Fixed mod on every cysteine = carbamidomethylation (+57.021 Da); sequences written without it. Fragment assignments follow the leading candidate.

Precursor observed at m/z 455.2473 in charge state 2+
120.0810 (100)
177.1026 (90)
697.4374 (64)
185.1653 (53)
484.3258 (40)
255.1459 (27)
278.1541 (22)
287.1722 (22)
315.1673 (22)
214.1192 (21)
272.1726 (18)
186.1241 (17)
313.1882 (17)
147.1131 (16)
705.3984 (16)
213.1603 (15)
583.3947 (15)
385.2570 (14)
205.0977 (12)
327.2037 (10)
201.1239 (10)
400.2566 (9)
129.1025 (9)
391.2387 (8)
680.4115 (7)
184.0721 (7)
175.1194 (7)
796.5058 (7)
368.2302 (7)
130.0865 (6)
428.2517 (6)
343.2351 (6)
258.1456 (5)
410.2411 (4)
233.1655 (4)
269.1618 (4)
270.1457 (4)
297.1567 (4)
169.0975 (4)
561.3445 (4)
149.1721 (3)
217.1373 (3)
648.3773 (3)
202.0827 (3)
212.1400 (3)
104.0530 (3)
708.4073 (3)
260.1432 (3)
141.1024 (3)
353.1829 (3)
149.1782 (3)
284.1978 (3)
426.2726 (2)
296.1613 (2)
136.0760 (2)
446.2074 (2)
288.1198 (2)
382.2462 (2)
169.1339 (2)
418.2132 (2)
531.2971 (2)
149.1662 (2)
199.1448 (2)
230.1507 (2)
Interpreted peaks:
* 104.0530 = M immonium
* 120.0810 = F immonium
* 129.1025 = y1-H2O
* 130.0865 = y1-NH3
* 147.1131 = y1
* 177.1026 = a2
* 184.0721 = int. GSG-H2O
* 202.0827 = int. GSG
* 205.0977 = b2
* 258.1456 = int. SGL
* 260.1432 = y2-H2O
* 278.1541 = y2
* 284.1978 = int. GLI
* 315.1673 = int. GSGL
* 391.2387 = y3
* 561.3445 = y5
* 648.3773 = y6
* 705.3984 = y7
Proposed sequence: GFGSGLIMK [99%]
Modified residues: none; Precursor mass error: +1.2 ppm; Share of listed intensity explained: 42%; Bond coverage: 6 of 8; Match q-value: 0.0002; From protein: Protein RecA (recA, Q8RFY0); Measured neutral mass: 908.480 Da
Likely co-fragmented peptide: LVNVVLPR (2+, m/z 455.30): y1 175.1194, b2 213.1603, y2 272.1726, b3 327.2037, y3 385.2570, b4 426.2726, y4 484.3258, y5 583.3947, y6 697.4374, y7 796.5058

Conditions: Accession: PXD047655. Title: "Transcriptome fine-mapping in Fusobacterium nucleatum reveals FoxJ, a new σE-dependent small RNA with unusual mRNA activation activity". The biological source of the sample is Fusobacterium nucleatum subsp. nucleatum ATCC 23726. Recorded for this sample: strain: ATCC 23726; material: cells; genome: NZ_CP028109.1. The proteins were cleaved with trypsin. MS2 spectra: HCD, acquired on Orbitrap Fusion.